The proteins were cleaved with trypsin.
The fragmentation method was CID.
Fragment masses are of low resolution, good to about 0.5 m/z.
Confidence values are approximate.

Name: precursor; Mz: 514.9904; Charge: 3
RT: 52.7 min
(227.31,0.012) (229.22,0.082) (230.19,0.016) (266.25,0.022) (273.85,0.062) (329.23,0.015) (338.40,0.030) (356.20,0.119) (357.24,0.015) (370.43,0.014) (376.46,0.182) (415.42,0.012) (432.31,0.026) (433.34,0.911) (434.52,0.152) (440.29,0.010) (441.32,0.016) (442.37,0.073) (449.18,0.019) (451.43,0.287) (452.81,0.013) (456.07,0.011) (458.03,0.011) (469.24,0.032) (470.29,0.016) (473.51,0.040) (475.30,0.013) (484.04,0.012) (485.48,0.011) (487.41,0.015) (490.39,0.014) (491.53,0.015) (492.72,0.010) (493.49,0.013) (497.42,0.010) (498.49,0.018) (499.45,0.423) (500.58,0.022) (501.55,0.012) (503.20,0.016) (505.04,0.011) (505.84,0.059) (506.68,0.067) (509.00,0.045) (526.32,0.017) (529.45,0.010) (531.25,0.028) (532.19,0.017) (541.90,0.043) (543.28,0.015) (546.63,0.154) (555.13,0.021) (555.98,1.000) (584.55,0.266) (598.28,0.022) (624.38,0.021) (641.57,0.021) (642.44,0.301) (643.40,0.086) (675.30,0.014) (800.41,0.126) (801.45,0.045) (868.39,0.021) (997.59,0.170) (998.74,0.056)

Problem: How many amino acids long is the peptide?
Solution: Length: 10 residues.

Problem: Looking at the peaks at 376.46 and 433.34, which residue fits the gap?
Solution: A difference of 56.88 is observed; it matches glycine (G), residue mass 57.02.

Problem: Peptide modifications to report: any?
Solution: Yes - a TMT 6/10/11-plex tag on the N-terminus and a TMT 6/10/11-plex tag on K10.

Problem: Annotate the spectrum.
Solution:
  273.85 y3++
  338.40 y4++
  376.46 y1+
  433.34 y2+
  434.52 y2+ 13C
  442.37 b2+
  451.43 y6++
  499.45 b7++
  509.00 p-H2O+++
  555.98 b8++
  584.55 b9++
  624.38 b4-H2O+
  642.44 b4+
  643.40 b4+ 13C
  997.59 b7+
  998.74 b7+ 13C

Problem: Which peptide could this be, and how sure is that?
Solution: [TMT6plex]-LVSIPEEIGK[TMT6plex]
Chance of being right: 0.99

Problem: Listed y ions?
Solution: y1, y2, y3, y4 and y6.